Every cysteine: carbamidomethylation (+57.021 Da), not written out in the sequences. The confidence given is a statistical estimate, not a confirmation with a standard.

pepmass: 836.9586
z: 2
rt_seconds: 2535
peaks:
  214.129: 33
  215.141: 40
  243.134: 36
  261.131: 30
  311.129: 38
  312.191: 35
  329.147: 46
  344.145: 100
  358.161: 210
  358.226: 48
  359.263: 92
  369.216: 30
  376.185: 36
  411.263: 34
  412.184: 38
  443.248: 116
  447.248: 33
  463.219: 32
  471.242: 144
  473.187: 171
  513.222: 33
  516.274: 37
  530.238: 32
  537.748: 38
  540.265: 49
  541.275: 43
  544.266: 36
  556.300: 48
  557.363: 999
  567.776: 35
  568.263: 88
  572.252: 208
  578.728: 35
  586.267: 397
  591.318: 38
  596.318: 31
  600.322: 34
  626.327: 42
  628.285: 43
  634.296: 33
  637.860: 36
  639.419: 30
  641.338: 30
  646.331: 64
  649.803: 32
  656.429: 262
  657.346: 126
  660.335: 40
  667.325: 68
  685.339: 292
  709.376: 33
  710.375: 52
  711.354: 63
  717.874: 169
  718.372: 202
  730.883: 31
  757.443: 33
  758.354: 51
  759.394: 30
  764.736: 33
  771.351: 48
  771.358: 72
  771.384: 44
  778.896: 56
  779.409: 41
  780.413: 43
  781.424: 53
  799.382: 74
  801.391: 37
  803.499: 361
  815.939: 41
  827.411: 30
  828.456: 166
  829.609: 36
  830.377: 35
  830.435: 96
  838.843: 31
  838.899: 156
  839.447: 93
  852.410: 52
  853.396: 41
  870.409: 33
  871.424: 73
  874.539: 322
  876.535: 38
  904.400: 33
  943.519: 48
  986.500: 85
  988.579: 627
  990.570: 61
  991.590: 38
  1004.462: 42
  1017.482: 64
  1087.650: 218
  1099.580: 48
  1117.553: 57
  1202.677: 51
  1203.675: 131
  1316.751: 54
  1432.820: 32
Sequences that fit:
  IEDLDVNAFVPTIVK (99%)
Elemental formula: C77H125N17O24 | Calculated mass: 1671.9083 Da | Error: -3.4 ppm | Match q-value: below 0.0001 | Source protein: Isomerase YddE (yddE, A0AAC9CZ42) | Residues: 155-169 | Precursor neutral mass: 1671.903 Da
Marked peaks: 557.363 y(5), 988.579 y(9), 586.267 b(5), 803.499 y(7), 874.539 y(8), 685.339 b(6), 656.429 y(6), 1087.650 y(10), 358.161 b(3), 473.187 int(EDLD), 828.456 precursor-NH3^2, 471.242 b(4), 657.346 a(6), 443.248 a(4), 344.145 int(DLD), 359.263 y(3), 568.263 b(5)-H2O, 799.382 b(7), 667.325 b(6)-H2O, 1017.482 b(9), 852.410 b(8)-H2O, 1202.677 y(11), 329.147 int(DVN), 771.384 a(7), 780.413 y(14)^2, 853.396 b(8)-NH3, 215.141 a(2), 243.134 b(2), 312.191 int(PTI), 870.409 b(8)

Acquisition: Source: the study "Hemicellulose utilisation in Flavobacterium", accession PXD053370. Origin (species): Flavobacterium sp. F52. Sample conditions: material: whole cells; medium: minimal A medium with glucose. Protein digestion was performed with trypsin. Run on Orbitrap Fusion.